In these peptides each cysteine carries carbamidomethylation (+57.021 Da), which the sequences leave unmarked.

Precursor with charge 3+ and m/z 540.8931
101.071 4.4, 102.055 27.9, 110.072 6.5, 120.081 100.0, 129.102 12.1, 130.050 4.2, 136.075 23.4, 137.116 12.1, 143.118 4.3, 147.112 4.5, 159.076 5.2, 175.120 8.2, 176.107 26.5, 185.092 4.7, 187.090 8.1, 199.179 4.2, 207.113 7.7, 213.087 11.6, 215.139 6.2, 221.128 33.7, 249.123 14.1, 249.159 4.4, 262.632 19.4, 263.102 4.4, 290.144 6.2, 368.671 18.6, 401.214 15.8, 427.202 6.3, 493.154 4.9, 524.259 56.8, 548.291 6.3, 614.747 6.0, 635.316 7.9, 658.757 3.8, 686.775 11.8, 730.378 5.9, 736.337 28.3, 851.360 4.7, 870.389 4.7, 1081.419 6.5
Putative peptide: FTGSFDDDPDPHRD
Chance of being right: 0.99
Modified residues: none | Calculated mass: 1619.6488 Da | Error: +5.3 ppm | Matched intensity: 63% | Source protein: Protein transport protein Sec16A (SEC16A, O15027) | Location: 1324-1337 | Organism: Homo sapiens | Neutral mass: 1619.657 Da
Peak assignments: 110.072 -> immonium H, 120.081 -> immonium F, 159.076 -> internal TG, 185.092 -> internal DP-CO, 213.087 -> internal DP, 221.128 -> a2, 249.123 -> b2, 262.632 -> y4++, 263.102 -> internal FD, 290.144 -> y2, 368.671 -> y6++, 427.202 -> y3, 493.154 -> internal FDDD, 524.259 -> y4, 614.747 -> y10++, 686.775 -> y12++, 736.337 -> y6, 851.360 -> y7, 1081.419 -> y9

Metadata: The sample originates from Homo sapiens. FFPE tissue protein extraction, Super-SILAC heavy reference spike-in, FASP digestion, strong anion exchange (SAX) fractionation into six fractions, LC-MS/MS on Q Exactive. Sample details: material: prostate tissue (FFPE radical prostatectomy); extract: whole cell protein extract, SAX fractionated; method: Super-SILAC spike-in reference, Q Exactive. Acquired with HCD fragmentation.